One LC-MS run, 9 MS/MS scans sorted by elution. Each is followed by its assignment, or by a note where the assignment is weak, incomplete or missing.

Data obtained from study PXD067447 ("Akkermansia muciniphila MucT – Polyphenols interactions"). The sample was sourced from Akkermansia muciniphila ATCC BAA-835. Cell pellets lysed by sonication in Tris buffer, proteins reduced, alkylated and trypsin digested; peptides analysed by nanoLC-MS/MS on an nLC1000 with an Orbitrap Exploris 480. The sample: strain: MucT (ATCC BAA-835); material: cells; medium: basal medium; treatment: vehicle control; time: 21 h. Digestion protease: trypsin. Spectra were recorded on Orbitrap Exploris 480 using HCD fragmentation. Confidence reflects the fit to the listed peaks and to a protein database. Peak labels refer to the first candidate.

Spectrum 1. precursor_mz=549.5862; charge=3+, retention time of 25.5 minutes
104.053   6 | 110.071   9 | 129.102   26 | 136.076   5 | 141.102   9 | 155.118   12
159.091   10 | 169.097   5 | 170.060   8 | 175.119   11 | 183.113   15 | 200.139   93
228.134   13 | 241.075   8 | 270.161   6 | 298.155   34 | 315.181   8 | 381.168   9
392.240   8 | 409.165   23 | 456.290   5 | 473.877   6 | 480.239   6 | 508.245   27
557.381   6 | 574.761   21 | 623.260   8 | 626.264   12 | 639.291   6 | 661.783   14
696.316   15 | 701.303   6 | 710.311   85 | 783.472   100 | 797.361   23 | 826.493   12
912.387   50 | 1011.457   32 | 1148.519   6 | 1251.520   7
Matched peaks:
175.119 → y1
639.291 → y5
696.316 → y6
797.361 → y7
912.387 → y8
1011.457 → y9
1148.519 → y10
574.761 → y10²⁺
1251.520 → y11
626.264 → y11²⁺
661.783 → y12²⁺
710.311 → y13²⁺
473.877 → y13³⁺
228.134 → b2
701.303 → y13-H2O²⁺
200.139 → a2
141.102 → internal PA-CO
169.097 → internal PA
241.075 → internal CH
409.165 → internal PACH
623.260 → internal PACHVD
104.053 → immonium M
110.071 → immonium H
Best hit: NLPACHVDTGMGFER
Confidence: 99%
Next best: -
Modifications: none
Cleavages seen: 10 of 14
Precursor neutral mass: 1645.737 Da

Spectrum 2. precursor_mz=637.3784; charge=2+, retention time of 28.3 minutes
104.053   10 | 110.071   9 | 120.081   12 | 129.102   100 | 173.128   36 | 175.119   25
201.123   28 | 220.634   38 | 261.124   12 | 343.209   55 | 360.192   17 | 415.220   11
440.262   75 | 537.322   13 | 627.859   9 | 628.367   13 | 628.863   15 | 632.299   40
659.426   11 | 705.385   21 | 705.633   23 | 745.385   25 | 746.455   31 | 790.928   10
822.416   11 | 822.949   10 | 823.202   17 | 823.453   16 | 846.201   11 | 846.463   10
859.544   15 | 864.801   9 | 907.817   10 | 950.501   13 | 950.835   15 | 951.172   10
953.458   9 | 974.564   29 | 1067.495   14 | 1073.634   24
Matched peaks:
659.426 → y6
746.455 → y7
859.544 → y8
974.564 → y9
1073.634 → y10
537.322 → y10²⁺
201.123 → b2
415.220 → b4
129.102 → y1-H2O
173.128 → a2
628.367 → p-H2O²⁺
628.863 → p-NH3²⁺
Best hit: SIVDLSTALARK
Confidence: 90%
Next best: -
Modifications: none
Cleavages seen: 5 of 11
Precursor neutral mass: 1272.742 Da

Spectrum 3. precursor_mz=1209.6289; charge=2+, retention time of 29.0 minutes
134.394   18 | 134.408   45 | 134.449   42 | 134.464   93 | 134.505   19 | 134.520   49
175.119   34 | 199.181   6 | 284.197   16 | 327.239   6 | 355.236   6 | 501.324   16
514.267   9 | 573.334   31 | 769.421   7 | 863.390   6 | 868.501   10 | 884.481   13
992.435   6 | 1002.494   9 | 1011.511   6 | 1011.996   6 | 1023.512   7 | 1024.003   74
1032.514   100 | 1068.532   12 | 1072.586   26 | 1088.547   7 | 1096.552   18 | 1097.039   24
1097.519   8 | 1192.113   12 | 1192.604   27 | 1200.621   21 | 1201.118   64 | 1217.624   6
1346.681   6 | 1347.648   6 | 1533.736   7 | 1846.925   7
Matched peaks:
175.119 → y1
501.324 → y4
1072.586 → y10
1032.514 → y19²⁺
1096.552 → y21²⁺
284.197 → b3
355.236 → b4
769.421 → b8
868.501 → b9
1217.624 → b12
1346.681 → b13
1533.736 → y14-NH3
1023.512 → y19-H2O²⁺
1024.003 → y19-NH3²⁺
199.181 → a2
327.239 → a4
1200.621 → p-H2O²⁺
1201.118 → p-NH3²⁺
514.267 → internal PPGYV
Best hit: LIGAPPGYVGYEEGGQLSEAVRR
Confidence: 90%
Next best: -
Modifications: none
Cleavages seen: 9 of 22
Precursor neutral mass: 2417.243 Da

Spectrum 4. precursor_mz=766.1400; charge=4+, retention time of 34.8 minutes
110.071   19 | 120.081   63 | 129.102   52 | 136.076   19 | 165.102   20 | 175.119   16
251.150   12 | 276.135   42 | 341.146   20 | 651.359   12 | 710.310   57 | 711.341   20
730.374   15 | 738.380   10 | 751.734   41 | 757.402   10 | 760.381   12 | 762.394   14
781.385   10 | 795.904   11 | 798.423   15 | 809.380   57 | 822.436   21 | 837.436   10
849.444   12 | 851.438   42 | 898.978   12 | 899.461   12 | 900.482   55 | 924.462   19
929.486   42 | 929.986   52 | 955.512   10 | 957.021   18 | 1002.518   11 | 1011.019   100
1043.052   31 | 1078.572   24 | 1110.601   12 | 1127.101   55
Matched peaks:
175.119 → y1
651.359 → y5
798.423 → y6
822.436 → y14²⁺
900.482 → y16²⁺
957.021 → y17²⁺
1043.052 → y19²⁺
1078.572 → y20²⁺
1127.101 → y21²⁺
751.734 → y21³⁺
251.150 → b2
710.310 → b7
809.380 → b8
781.385 → a8
341.146 → internal PAGD
110.071 → immonium H
120.081 → immonium F
136.076 → immonium Y
Best hit: HIGADTDVPAGDIGVGGREIGYLFGQYKR
Confidence: 90%
Next best: -
Modifications: none
Cleavages seen: 11 of 28
Precursor neutral mass: 3060.531 Da

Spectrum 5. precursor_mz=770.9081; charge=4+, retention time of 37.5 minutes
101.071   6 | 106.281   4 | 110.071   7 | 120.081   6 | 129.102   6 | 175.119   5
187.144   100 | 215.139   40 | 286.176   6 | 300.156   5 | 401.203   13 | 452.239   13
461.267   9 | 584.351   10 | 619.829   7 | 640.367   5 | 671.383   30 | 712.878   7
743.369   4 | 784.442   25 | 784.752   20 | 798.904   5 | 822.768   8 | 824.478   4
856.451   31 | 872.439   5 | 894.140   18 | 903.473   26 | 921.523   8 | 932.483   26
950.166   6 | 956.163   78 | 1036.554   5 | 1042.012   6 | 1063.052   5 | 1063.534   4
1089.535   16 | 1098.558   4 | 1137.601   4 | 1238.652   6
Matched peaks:
175.119 → y1
584.351 → y6
671.383 → y7
921.523 → y9
461.267 → y9²⁺
1036.554 → y10
1137.601 → y11
1238.652 → y12
619.829 → y12²⁺
712.878 → y14²⁺
798.904 → y16²⁺
822.768 → y24³⁺
856.451 → y25³⁺
894.140 → y26³⁺
932.483 → y27³⁺
956.163 → y28³⁺
215.139 → b2
286.176 → b3
401.203 → b4
187.144 → a2
110.071 → immonium H
120.081 → immonium F
Best hit: TLADITDARPLGIFGDSVTTDHISPAGAIR
Confidence: 99%
Next best: -
Modifications: none
Cleavages seen: 14 of 29
Precursor neutral mass: 3079.603 Da
Likely interfering peptide: IGEAVGIIAAQSIGEPGTQLTMR (3+), giving b3 300.156, b7 640.367, y8 903.473, y10 1089.535

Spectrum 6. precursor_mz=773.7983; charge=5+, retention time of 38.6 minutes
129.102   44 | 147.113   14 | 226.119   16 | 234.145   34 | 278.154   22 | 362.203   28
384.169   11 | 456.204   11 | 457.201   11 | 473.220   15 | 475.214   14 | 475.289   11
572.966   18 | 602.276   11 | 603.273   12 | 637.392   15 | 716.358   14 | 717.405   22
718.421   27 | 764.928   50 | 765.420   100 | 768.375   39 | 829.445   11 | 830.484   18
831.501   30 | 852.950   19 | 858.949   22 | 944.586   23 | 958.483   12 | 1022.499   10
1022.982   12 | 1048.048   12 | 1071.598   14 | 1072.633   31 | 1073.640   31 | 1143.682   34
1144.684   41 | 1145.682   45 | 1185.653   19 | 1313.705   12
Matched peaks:
147.113 → y1
234.145 → y2
858.949 → y15²⁺
572.966 → y15³⁺
129.102 → y1-H2O
Best hit: SLRAETVSSATLTNMKTEEVPQTVNVITRDLMDSK
Confidence: 60%
Next best: -
Precursor neutral mass: 3863.955 Da

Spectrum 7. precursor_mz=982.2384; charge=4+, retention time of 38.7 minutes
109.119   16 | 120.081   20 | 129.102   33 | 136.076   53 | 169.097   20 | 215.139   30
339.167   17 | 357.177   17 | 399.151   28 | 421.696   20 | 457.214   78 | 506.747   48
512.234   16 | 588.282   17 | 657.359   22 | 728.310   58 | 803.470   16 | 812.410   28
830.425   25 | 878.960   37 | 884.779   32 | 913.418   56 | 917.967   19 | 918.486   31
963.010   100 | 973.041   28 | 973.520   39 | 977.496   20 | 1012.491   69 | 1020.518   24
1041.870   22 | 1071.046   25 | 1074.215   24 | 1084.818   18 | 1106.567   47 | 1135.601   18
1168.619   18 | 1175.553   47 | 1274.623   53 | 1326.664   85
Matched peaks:
803.470 → y7
918.486 → y8
1168.619 → y10
878.960 → y16²⁺
963.010 → y18²⁺
1020.518 → y19²⁺
1071.046 → y20²⁺
1326.664 → y25²⁺
884.779 → y25³⁺
421.696 → b8²⁺
913.418 → b9
457.214 → b9²⁺
1012.491 → b10
506.747 → b10²⁺
1175.553 → b11
588.282 → b11²⁺
1274.623 → b12
169.097 → internal PA
215.139 → internal IT
399.151 → internal PADD
512.234 → internal PADDL
120.081 → immonium F
136.076 → immonium Y
Best hit: HGSITSMQAVYVPADDLTDPAPATTFAHLDSTVVLER
Confidence: 90%
Next best: -
Modifications: none
Cleavages seen: 12 of 36
Precursor neutral mass: 3924.924 Da

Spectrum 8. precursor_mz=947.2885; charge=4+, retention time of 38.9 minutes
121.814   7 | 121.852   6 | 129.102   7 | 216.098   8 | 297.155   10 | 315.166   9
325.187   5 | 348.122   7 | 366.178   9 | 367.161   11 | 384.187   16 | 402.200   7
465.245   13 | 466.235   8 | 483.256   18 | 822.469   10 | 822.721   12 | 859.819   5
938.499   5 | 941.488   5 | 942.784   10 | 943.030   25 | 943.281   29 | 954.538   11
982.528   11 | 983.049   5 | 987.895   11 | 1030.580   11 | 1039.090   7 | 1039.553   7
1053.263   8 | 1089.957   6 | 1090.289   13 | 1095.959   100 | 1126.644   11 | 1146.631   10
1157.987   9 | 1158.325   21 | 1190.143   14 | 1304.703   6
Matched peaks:
1126.644 → y21²⁺
859.819 → y24³⁺
987.895 → y28³⁺
1030.580 → y29³⁺
1095.959 → y31³⁺
1157.987 → y33³⁺
216.098 → b2
315.166 → b3
402.200 → b4
129.102 → y1-H2O
297.155 → b3-H2O
384.187 → b4-H2O
483.256 → b5-H2O
942.784 → p-H2O⁴⁺
943.030 → p-NH3⁴⁺
325.187 → internal PVQ
943.281 → p-NH3⁴⁺+i
1158.325 → y33³⁺+i
Best hit: QSVSVPVQTGILPIDAMIPIGRGQRELIIGDRATGK
Confidence: 60%
Next best: -
Precursor neutral mass: 3785.125 Da

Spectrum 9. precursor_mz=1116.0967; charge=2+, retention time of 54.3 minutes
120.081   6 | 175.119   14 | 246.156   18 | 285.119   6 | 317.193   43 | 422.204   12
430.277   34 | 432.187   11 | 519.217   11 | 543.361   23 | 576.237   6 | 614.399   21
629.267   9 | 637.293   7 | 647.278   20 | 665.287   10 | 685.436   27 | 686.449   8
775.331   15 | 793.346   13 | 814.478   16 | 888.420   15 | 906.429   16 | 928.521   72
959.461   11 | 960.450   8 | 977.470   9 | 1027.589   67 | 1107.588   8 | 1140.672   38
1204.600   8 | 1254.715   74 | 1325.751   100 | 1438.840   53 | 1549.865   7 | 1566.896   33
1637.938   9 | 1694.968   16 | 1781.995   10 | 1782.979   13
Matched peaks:
175.119 → y1
246.156 → y2
317.193 → y3
430.277 → y4
543.361 → y5
614.399 → y6
685.436 → y7
814.478 → y8
928.521 → y9
1027.589 → y10
1140.672 → y11
1254.715 → y12
1325.751 → y13
1438.840 → y14
1566.896 → y15
1637.938 → y16
1694.968 → y17
1781.995 → y18
665.287 → b8
793.346 → b9
906.429 → b10
977.470 → b11
1204.600 → b13
1549.865 → y15-NH3
285.119 → b4-H2O
432.187 → b5-H2O
519.217 → b6-H2O
576.237 → b7-H2O
647.278 → b8-H2O
775.331 → b9-H2O
888.420 → b10-H2O
959.461 → b11-H2O
960.450 → b11-NH3
637.293 → a8
1107.588 → p-NH3²⁺
120.081 → immonium F
Best hit: GTSGFSGAQLANLVNEAALLAAR
Confidence: 99%
Next best: -
Modifications: none
Cleavages seen: 18 of 22
Precursor neutral mass: 2230.179 Da